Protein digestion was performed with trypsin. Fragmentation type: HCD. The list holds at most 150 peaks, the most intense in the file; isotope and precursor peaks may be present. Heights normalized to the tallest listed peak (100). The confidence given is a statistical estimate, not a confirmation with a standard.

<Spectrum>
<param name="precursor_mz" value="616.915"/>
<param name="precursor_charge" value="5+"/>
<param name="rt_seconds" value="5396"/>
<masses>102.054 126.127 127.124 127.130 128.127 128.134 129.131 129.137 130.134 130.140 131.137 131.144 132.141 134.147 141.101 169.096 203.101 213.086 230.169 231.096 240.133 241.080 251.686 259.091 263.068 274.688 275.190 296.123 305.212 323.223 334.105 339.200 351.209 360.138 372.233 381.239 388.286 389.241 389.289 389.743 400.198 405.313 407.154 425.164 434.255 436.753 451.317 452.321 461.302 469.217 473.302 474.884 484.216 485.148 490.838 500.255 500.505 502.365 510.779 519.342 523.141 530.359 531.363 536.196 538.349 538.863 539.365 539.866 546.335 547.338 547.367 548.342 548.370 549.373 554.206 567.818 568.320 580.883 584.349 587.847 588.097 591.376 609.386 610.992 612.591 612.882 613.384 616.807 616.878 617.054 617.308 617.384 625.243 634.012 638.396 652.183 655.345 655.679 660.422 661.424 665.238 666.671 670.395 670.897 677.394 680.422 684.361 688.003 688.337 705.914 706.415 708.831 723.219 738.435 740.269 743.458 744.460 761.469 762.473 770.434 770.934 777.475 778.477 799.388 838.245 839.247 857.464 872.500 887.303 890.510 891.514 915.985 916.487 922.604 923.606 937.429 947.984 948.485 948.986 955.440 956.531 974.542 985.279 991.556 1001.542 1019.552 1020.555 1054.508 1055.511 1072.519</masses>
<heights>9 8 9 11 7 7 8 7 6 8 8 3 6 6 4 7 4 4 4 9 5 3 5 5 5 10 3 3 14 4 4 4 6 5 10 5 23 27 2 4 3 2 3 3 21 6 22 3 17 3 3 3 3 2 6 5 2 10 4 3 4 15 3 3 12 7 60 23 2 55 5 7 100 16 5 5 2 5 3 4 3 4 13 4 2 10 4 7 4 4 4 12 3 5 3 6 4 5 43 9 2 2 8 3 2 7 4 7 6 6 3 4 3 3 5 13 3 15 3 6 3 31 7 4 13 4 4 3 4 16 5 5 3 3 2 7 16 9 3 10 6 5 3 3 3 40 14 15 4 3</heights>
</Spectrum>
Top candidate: [TMTpro]-EIITEEPS[Phospho]EEEADM[Oxidation]PK[TMTpro]PK[TMTpro]
Certainty: secure, 99%
Modifications: a TMTpro tag on the N-terminus, phosphorylation on S8, oxidation on M14, a TMTpro tag on K16 and a TMTpro tag on K18
Explained intensity: 61%
Observed mass: 3079.539 Da
Stretches of unproven order: P7-E10
Annotated peaks: immonium E = 102.054; reporter = 126.127; reporter = 127.124; reporter = 127.130; reporter = 128.127; reporter = 128.134; reporter = 129.131; reporter = 129.137; reporter = 130.134; reporter = 130.140; reporter = 131.137; reporter = 131.144; reporter = 132.141; reporter = 134.147; int. TE-CO = 203.101; int. TE-H2O = 213.086; int. TE = 231.096; int. EE-H2O = 241.080; int. EE = 259.091; int. DM[Oxidation] = 263.068; y2 2+ = 274.688; y2 2+ isotope = 275.190; tag ion = 305.212; int. ADM[Oxidation] = 334.105; int. TEE = 360.138; b1 = 434.255; y1 = 451.317; y1 isotope = 452.321; y3 2+ = 490.838; a2 = 519.342; int. EEPS[Phospho] = 523.141; y2-H2O = 530.359; y2-H2O isotope = 531.363; y4 2+ = 539.365; y4 2+ isotope = 539.866; b2 = 547.338; b2 isotope = 548.342; y2 = 548.370; y2 isotope = 549.373; y5-CH4SO 2+ = 580.883; y5 2+ = 612.882; y5 2+ isotope = 613.384; y6-CH4SO 2+ = 638.396; int. PS[Phospho]EEE = 652.183; b3 = 660.422; b3 isotope = 661.424; y6 2+ = 670.395; y6 2+ isotope = 670.897; int. M[Oxidation]PK[TMTpro] = 677.394; y12 3+ = 688.003; y12 3+ isotope = 688.337; y7 2+ = 705.914; y7 2+ isotope = 706.415; int. PS[Phospho]EEEA = 723.219; y8-CH4SO 2+ = 738.435; b4-H2O = 743.458; b4-H2O isotope = 744.460; b4 = 761.469; b4 isotope = 762.473; y8 2+ = 770.434; y8 2+ isotope = 770.934; b5-H2O = 872.500; b5 = 890.510; b5 isotope = 891.514; a6 = 991.556; b6-H2O = 1001.542; b6 = 1019.552; b6 isotope = 1020.555